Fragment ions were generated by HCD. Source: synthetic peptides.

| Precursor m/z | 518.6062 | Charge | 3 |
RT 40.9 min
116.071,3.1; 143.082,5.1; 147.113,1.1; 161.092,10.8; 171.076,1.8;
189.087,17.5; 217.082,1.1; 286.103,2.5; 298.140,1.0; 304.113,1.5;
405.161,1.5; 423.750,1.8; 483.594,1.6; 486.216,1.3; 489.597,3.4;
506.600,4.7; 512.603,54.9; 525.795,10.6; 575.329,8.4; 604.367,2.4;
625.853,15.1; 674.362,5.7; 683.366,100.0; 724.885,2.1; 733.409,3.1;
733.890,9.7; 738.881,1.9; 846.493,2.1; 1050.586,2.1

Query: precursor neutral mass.
Evaluating 3 × (m/z − 1.00728) gives 1552.797 Da.

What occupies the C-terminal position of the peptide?
Lysine, symbol K.

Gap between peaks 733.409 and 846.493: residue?
The observed gap, 113.084, agrees with the residue mass of leucine or isoleucine (L/I), 113.084.

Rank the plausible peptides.
STDTVGFLESELKK
Posterior probability: 0.99
Runners-up: none in contention

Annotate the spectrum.
147.11 (y1) | 161.09 (a2) | 171.08 (b2-H2O) | 189.09 (b2) | 217.08 (internal TD) | 286.10 (b3-H2O) | 304.11 (b3) | 405.16 (b4) | 423.75 (y7^2+) | 486.22 (b5-H2O) | 489.60 (y13^3+) | 512.60 (precursor-H2O^3+) | 525.80 (y9^2+) | 575.33 (y10^2+) | 604.37 (y5) | 625.85 (y11^2+) | 674.36 (y12-H2O^2+) | 683.37 (y12^2+) | 724.89 (y13-H2O^2+) | 733.41 (y6) | 733.89 (y13^2+) | 846.49 (y7) | 1050.59 (y9)